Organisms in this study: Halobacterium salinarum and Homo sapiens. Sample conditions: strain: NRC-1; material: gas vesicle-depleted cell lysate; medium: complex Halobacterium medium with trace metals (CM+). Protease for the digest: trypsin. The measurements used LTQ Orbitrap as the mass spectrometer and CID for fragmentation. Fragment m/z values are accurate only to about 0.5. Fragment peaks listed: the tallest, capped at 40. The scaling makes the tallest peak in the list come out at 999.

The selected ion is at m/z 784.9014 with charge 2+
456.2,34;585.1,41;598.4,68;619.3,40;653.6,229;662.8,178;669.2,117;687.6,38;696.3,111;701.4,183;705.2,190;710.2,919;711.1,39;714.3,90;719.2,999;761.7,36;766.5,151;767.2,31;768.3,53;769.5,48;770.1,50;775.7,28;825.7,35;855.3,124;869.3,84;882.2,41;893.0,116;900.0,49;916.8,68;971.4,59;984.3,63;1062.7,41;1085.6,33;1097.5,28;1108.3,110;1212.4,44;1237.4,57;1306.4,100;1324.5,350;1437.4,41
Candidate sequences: {"GWLDLESVAHESLL": "99%"}
Modifications: none
Formula: C71H109N17O23
Error: +0.0 ppm
Share of listed intensity explained: 69%
Backbone bonds with an ion: 11 of 13
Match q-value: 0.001
Protein match: Delta-aminolevulinic acid dehydratase (hem2, Q9HMZ1)
Protein positions: 291-304
Taxon: Halobacterium salinarum
Precursor neutral mass: 1567.788 Da
Peak assignments:
456.2,34 unassigned;585.1,41 b5;598.4,68 unassigned;619.3,40 b11^2;653.6,229 unassigned;662.8,178 b12^2;669.2,117 y6;687.6,38 unassigned;696.3,111 b6-H2O;701.4,183 unassigned;705.2,190 unassigned;710.2,919 b13-H2O^2;711.1,39 unassigned;714.3,90 b6;719.2,999 b13^2;761.7,36 unassigned;766.5,151 unassigned;767.2,31 unassigned;768.3,53 y7;769.5,48 unassigned;770.1,50 unassigned;775.7,28 p-H2O^2;825.7,35 unassigned;855.3,124 y8;869.3,84 unassigned;882.2,41 b8-H2O;893.0,116 unassigned;900.0,49 unassigned;916.8,68 unassigned;971.4,59 b9;984.3,63 y9;1062.7,41 unassigned;1085.6,33 unassigned;1097.5,28 y10;1108.3,110 b10;1212.4,44 y11;1237.4,57 b11;1306.4,100 b12-H2O;1324.5,350 b12;1437.4,41 unassigned